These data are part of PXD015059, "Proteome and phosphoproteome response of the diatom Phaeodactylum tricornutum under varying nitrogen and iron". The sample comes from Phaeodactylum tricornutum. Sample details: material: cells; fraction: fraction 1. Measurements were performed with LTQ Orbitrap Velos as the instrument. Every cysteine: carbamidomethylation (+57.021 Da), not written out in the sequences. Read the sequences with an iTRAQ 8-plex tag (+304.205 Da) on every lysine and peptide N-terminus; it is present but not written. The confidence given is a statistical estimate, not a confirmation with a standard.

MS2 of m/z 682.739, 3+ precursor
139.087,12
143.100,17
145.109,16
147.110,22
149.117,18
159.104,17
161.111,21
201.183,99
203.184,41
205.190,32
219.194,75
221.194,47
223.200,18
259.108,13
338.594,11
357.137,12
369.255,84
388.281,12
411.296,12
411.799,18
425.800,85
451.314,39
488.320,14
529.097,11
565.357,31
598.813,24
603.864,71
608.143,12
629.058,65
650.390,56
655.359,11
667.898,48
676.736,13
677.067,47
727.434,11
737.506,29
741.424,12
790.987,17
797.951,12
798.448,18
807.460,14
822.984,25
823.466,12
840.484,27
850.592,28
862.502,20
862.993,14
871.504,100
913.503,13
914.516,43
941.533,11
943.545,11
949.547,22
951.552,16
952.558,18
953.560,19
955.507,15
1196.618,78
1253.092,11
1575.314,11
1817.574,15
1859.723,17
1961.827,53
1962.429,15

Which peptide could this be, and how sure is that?
KLPGSDQFNK 0.99

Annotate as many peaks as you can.
y(1) at 451.31; y(2) at 565.36; y(4) at 840.48; y(5) at 955.51; y(8) at 1196.62; y(8)++ at 598.81; y(9)++ at 655.36; b(1) at 737.51; b(1)++ at 369.26; b(2) at 850.59; b(2)++ at 425.80; b(6)++ at 603.86; b(7)++ at 667.90; b(8)++ at 741.42; b(9)++ at 798.45; y(4)-NH3 at 823.47; precursor-H2O+++ at 676.74; precursor-NH3+++ at 677.07; internal PGSD at 357.14

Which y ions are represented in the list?
y1, y2, y4, y5, y8 and y9.

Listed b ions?
b1, b2, b6, b7, b8 and b9.